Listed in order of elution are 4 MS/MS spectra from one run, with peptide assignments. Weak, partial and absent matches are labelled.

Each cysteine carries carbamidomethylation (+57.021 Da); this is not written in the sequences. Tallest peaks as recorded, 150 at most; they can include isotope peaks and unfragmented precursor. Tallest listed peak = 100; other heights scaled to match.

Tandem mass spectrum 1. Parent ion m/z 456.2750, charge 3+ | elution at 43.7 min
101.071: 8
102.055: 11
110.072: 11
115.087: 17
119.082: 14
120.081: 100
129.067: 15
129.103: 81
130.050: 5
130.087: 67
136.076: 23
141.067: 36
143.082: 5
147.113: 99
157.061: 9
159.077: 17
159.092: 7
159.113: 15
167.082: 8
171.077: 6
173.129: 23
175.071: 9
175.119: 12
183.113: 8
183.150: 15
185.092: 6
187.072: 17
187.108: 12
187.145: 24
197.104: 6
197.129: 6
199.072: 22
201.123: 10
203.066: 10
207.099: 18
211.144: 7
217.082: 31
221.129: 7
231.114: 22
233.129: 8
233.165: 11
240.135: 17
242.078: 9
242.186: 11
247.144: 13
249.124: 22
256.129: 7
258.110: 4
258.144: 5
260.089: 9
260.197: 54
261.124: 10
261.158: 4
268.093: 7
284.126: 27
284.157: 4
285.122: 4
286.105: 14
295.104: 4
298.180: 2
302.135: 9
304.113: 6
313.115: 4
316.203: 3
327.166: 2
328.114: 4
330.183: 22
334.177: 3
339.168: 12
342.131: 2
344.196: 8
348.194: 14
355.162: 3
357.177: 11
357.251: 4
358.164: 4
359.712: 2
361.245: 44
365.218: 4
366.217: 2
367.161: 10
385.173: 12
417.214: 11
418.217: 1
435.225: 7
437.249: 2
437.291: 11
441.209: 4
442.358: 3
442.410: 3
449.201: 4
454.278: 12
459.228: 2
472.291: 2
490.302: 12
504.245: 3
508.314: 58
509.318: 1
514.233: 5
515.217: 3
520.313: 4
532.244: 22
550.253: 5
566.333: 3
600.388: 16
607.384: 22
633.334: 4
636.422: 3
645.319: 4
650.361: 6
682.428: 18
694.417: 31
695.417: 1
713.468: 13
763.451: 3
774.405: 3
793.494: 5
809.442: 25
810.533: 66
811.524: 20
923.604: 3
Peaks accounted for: 129.103 = y1-H2O; 130.087 = y1-NH3; 147.113 = y1; 159.077 = a2; 187.072 = b2; 240.135 = int GSI-H2O; 242.078 = int DGS-H2O; 242.186 = y2-H2O; 258.144 = int GSI; 260.089 = int DGS; 260.197 = y2; 298.180 = int PLS; 313.115 = b4-H2O; 357.251 = y3; 454.278 = int PLSR; 600.388 = y5; 713.468 = y6; 793.494 = y7-NH3; 810.533 = y7; 923.604 = y8
Putative peptide: ADGSIIPLSRPLK, near certain
Modifications: none
Theoretical neutral mass: 1365.7980 Da
Order taken from the database: A1-D2, G3-I5, S9-R10
Probable co-eluting peptide: TDSVFTIK, 2+, precursor 455.75. Ions: 217.082 = b2; 304.113 = b3; 361.245 = y3; 508.314 = y4; 550.253 = b5; 607.384 = y5; 694.417 = y6; 809.442 = y7

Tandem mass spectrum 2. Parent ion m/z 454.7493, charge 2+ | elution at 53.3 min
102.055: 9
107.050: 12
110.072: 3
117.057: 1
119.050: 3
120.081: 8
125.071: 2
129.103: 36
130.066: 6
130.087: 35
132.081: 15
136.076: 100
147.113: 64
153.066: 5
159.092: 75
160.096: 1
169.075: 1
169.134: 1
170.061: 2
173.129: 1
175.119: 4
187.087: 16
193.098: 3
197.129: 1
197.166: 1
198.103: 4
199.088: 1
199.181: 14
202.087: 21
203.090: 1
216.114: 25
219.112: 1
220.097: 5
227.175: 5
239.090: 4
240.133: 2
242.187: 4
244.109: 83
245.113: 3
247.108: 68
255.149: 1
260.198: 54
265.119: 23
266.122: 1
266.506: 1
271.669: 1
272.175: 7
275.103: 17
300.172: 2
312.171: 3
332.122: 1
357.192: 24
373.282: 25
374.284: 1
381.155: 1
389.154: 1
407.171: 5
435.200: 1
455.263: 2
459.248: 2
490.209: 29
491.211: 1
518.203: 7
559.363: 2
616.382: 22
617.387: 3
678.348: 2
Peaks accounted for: 102.055 = a1; 129.103 = y1-H2O; 130.087 = y1-NH3; 136.076 = Y immonium; 147.113 = y1; 159.092 = W immonium; 160.096 = W immonium isotope; 199.181 = int IL-CO; 216.114 = int GW-CO; 227.175 = int IL; 242.187 = y2-H2O; 244.109 = int GW; 245.113 = int GW isotope; 260.198 = y2; 265.119 = a2; 266.122 = a2 isotope; 271.669 = y4-NH3++; 272.175 = int WI-CO; 275.103 = b2-H2O; 300.172 = int WI; 332.122 = b3-H2O; 357.192 = int GWI; 373.282 = y3; 374.284 = y3 isotope; 407.171 = int YGW; 518.203 = b4-H2O; 559.363 = y4; 616.382 = y5; 617.387 = y5 isotope
Putative peptide: EYGWILK, very likely
Modifications: none
Theoretical neutral mass: 907.4804 Da
Order taken from the database: E1-Y2

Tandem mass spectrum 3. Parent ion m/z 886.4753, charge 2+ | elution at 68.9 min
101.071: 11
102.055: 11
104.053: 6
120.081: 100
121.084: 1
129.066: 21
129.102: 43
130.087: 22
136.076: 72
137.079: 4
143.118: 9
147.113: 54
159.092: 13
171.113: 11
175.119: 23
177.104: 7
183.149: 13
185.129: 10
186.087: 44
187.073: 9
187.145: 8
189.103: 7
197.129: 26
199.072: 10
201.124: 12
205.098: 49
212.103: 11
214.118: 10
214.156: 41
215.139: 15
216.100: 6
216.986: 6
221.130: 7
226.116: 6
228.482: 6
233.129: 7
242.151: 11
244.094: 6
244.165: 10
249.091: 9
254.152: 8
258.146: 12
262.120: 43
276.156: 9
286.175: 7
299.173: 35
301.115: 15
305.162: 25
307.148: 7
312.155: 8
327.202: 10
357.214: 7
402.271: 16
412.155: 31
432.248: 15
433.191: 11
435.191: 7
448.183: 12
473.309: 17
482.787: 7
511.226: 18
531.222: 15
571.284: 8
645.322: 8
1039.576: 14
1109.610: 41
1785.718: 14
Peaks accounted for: -
Putative peptide: no confident match

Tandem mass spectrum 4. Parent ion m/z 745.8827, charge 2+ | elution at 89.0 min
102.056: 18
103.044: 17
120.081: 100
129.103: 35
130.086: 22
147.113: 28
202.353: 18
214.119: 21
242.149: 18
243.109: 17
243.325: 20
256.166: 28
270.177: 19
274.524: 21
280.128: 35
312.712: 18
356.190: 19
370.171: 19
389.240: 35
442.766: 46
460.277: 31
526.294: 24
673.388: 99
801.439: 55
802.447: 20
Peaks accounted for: -
Putative peptide: no reliable match

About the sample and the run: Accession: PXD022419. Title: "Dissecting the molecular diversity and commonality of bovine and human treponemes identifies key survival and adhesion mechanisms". Conditions of this sample: material: cell pellet. The sample was digested using trypsin. Acquired on Q Exactive.